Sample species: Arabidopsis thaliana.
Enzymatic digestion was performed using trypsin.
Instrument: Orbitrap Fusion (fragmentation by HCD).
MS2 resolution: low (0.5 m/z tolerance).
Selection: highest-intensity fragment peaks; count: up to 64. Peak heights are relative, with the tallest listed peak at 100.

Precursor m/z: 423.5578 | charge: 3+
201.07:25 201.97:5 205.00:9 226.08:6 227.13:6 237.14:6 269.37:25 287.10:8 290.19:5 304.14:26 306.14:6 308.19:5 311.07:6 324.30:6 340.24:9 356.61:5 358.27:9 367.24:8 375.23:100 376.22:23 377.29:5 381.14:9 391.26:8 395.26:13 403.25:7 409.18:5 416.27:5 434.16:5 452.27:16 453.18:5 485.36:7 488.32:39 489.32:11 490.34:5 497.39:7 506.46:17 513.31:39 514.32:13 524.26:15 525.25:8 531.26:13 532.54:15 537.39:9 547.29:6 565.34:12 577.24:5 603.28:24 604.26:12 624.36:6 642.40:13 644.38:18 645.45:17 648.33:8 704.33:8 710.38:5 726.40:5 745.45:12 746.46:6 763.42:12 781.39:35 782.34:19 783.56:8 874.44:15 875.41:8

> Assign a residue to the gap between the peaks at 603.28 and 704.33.
The two peaks differ by 101.05; this matches threonine (T), residue mass 101.05.

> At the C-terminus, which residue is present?
It is arginine (R).

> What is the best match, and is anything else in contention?
ASVHGLTDIAER
Probability: 99%
Other candidates: none close

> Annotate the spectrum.
304.14 = y2, 375.23 = y3, 488.32 = y4, 603.28 = y5, 704.33 = y6, 409.18 = y7²⁺, 874.44 = y8, 506.46 = y9²⁺, 395.26 = b4, 452.27 = b5, 565.34 = b6, 781.39 = b8, 391.26 = b8²⁺, 648.33 = b7-H2O, 763.42 = b8-H2O, 367.24 = a4, 376.22 = y3 13C, 453.18 = b5 13C, 489.32 = y4 13C, 604.26 = y5 13C, 782.34 = b8 13C, 875.41 = y8 13C

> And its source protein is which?
Coatomer subunit alpha-2 (At2g21390, Q9SJT9), residues 764 to 775; number of other genes with the same peptide: 1.

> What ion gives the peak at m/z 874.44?
m/z 874.44 represents y8, namely the last 8 residues (GLTDIAER), charge 1+.